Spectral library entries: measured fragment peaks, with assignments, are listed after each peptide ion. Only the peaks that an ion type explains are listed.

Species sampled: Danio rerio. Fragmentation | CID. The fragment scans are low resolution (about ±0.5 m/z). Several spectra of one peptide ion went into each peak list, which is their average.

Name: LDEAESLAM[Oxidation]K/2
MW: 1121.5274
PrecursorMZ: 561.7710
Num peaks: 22
229.0 45 b2
294.2 19 y2
358.2 22 b3
365.2 61 y3
366.2 14 y3 M+1
383.2 17 y7^2
411.2 14 b4-H2O
429.2 26 b4
478.4 29 y4
540.2 21 b5-H2O
552.8 78 precursor-H2O^2
565.4 17 y5
694.4 100 y6
695.4 34 y6 M+1
758.4 17 b7
765.4 66 y7
766.4 26 y7 M+1
829.4 14 b8
876.4 11 y8-H2O
894.4 66 y8
895.4 29 y8 M+1
1009.6 13 y9
Conf.: 99%

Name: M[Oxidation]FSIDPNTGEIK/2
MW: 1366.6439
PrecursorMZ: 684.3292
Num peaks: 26
260.0 10 y2
267.0 23 a2
295.0 42 b2
364.2 19 b3-H2O
382.0 16 b3
446.2 12 y4
477.2 24 b4-H2O
478.2 9 b4-H2O M+1
495.2 8 b4
547.2 9 y5
592.2 9 b5-H2O
610.2 39 b5
611.2 16 b5 M+1
661.2 8 y6
675.4 50 precursor-H2O^2
758.4 100 y7
759.4 45 y7 M+1
821.2 9 b7
873.4 82 y8
874.4 37 y8 M+1
986.6 36 y9
987.6 20 y9 M+1
1073.6 49 y10
1074.6 27 y10 M+1
1090.4 9 b10-H2O
1221.6 8 b11
Conf.: 99%